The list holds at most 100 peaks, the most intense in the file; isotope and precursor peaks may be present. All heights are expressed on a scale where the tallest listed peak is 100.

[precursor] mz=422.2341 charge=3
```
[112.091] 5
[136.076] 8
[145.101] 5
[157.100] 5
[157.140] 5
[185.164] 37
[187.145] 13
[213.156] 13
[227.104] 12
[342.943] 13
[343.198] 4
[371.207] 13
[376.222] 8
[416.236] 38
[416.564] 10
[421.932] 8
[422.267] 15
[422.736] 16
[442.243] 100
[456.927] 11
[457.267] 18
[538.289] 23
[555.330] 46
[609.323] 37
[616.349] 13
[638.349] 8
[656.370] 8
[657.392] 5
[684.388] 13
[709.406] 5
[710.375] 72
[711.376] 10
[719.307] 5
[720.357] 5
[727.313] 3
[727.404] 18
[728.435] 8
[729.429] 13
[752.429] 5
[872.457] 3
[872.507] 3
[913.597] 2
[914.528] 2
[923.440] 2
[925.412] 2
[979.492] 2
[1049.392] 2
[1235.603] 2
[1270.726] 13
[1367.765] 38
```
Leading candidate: RVDALTAYVEK - 99%
PTMs: none
Formula: C56H93N15O18
Calculated mass: 1263.6823 Da
Share of listed intensity explained: 54%
Observed mass: 1263.680 Da
Stretches of unproven order: R1-D3, Y8-K11
Peak annotations: 136.076 imm Y, 371.207 b3, 416.236 precursor-H2O+++, 416.564 precursor-NH3+++, 442.243 b4, 538.289 y4, 555.330 b5, 609.323 y5, 656.370 b6, 709.406 b7-H2O, 710.375 y6, 711.376 y6 isotope, 727.404 b7, 872.457 b8-H2O

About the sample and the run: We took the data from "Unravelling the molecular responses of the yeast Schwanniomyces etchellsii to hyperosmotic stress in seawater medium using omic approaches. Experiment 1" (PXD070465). Proteins were cut into peptides with trypsin. The spectra were recorded on TripleTOF 6600+.